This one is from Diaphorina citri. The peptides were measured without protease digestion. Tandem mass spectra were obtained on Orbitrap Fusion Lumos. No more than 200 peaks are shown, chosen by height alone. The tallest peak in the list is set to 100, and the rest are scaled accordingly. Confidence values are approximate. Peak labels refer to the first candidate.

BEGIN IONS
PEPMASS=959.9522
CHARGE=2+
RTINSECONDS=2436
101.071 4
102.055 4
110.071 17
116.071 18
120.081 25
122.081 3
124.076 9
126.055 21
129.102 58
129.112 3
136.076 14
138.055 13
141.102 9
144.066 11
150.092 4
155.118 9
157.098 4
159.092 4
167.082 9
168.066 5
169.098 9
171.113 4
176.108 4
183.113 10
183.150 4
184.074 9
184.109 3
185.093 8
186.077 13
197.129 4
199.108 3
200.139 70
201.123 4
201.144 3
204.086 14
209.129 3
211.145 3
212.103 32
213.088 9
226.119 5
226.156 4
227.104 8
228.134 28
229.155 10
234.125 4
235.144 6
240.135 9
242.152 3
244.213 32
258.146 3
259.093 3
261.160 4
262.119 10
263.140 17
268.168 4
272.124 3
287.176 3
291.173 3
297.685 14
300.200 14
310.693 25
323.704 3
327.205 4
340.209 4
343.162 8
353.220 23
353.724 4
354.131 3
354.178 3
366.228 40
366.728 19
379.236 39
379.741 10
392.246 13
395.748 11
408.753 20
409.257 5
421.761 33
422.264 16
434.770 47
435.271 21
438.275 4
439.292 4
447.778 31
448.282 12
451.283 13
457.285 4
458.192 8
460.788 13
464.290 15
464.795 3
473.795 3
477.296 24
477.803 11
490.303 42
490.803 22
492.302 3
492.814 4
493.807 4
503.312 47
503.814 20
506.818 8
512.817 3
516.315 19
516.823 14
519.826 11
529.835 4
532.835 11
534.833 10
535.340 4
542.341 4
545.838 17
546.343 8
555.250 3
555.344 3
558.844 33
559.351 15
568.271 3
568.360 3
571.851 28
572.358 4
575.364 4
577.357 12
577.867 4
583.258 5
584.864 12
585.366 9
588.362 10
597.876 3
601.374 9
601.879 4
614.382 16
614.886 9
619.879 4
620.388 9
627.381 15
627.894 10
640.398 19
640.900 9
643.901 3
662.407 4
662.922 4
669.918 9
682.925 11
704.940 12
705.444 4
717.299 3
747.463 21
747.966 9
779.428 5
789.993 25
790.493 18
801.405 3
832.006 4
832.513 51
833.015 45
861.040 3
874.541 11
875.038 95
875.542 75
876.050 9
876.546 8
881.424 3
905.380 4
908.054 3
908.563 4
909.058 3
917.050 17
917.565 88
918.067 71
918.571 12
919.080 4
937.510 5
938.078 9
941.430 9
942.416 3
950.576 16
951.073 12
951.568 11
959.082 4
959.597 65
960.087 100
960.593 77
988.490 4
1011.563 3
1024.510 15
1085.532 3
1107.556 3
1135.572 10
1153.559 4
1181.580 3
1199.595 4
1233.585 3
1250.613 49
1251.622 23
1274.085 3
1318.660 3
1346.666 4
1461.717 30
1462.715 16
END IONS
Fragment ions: [(116.071, "y1 +P"), (263.140, "y2 +F"), (779.428, "y6"), (1024.510, "y9 +SGT"), (1153.559, "y10 +E"), (1250.613, "y11 +P"), (1461.717, "y13 +PN"), (228.134, "b2 +NI"), (343.162, "b3 +D"), (458.192, "b4 +D"), (555.250, "b5 +P"), (1135.572, "y10-H2O"), (568.271, "y10-H2O++"), (1233.585, "y11-NH3"), (1346.666, "y12-H2O"), (200.139, "a2"), (102.055, "immonium E"), (120.081, "immonium F"), (201.144, "a2 isotope"), (1251.622, "y11 isotope"), (1462.715, "y13 isotope")]
Possible peptides: {"NIDDPNPESGTRVFNFP": "99%"}
Chemical formula: C84H123N23O29
Calculated monoisotopic mass: 1917.8857 Da
Precursor error: +2.2 ppm
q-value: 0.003